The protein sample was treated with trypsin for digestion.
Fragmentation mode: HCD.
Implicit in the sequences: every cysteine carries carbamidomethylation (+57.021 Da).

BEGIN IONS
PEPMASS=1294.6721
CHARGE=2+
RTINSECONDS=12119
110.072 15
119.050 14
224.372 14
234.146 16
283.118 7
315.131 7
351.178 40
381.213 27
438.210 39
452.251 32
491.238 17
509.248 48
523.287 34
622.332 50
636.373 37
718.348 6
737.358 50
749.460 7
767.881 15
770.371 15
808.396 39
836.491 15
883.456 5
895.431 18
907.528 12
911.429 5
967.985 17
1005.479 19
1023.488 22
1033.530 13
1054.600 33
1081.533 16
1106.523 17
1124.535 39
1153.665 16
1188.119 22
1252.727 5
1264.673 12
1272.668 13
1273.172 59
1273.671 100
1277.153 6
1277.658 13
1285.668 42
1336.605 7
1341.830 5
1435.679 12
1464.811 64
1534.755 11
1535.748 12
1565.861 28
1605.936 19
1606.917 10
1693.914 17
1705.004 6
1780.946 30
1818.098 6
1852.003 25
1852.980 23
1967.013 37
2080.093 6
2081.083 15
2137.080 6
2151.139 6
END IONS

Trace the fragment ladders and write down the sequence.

Converting the precursor at m/z 1294.6721 (2+) to neutral mass gives 2587.330 Da.

y fragments, read from the C-terminus, starting with one water and one proton (19.018):
y2 234.146: +215.128 = possibly K + S (order not shown)
y3 381.213: +147.067 = F
y4 452.251: +71.038 = A
y5 523.287: +71.036 = A
y6 636.373: +113.086 = L/I
y7 749.460: +113.087 = L/I
y8 836.491: +87.031 = S
y9 907.528: +71.037 = A
y10 1054.600: +147.072 = F
y11 1153.665: +99.065 = V
y12 1252.727: +99.062 = V
y14 1464.811: +212.084 = possibly D + P (order not shown)
y15 1565.861: +101.050 = T
y16 1693.914: +128.053 = Q
y17 1780.946: +87.032 = S
y18 1852.003: +71.057 = A
y19 1967.013: +115.010 = D
y20 2080.093: +113.080 = L/I
y21 2151.139: +71.046 = A
From the last y ion to the intact peptide (MH+): 437.20 = a stretch of undetermined residues

b series | from N-terminus | start H+ (1.007):
b? 351.178: +350.171 = a stretch of undetermined residues
b? 438.210: +87.032 = S
b? 509.248: +71.038 = A
b? 622.332: +113.084 = L/I
b? 737.358: +115.026 = D
b? 808.396: +71.038 = A
b? 895.431: +87.035 = S
b? 1023.488: +128.057 = Q
b? 1124.535: +101.047 = T
b? 1336.605: +212.070 = possibly D + P (order not shown)
b? 1435.679: +99.074 = V
b? 1534.755: +99.076 = V
b? 2137.080: +602.325 = a stretch of undetermined residues

Together the steps give [gap 350.171]SALDASQT[gap 212.070]VVFASLLAAF[gap 215.128], with each open stretch written as its mass. Any L could be I.

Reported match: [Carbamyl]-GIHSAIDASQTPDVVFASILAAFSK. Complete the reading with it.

350.171: [Carbamyl]-GIH, 350.170 by calculation
212.070: PD, 212.080 by calculation
215.128: SK, 215.127 by calculation
Whole peptide: calculated 2587.328 Da, measured 2587.330.

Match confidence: almost certain
Peaks accounted for: 110.072 is imm. H | 234.146 is y2 | 351.178 is b3 | 381.213 is y3 | 438.210 is b4 | 452.251 is y4 | 491.238 is b5-H2O | 509.248 is b5 | 523.287 is y5 | 622.332 is b6 | 636.373 is y6 | 718.348 is b14(2+) | 737.358 is b7 | 749.460 is y7 | 767.881 is b15(2+) | 808.396 is b8 | 836.491 is y8 | 895.431 is b9 | 907.528 is y9 | 967.985 is b19-H2O(2+) | 1005.479 is b10-H2O | 1023.488 is b10 | 1033.530 is b20(2+) | 1054.600 is y10 | 1106.523 is b11-H2O | 1124.535 is b11 | 1153.665 is y11 | 1188.119 is y23(2+) | 1252.727 is y12 | 1285.668 is precursor-H2O(2+) | 1336.605 is b13 | 1435.679 is b14 | 1464.811 is y14 | 1534.755 is b15 | 1535.748 is b15 13C | 1565.861 is y15 | 1693.914 is y16 | 1780.946 is y17 | 1852.003 is y18 | 1967.013 is y19 | 2080.093 is y20 | 2137.080 is b21 | 2151.139 is y21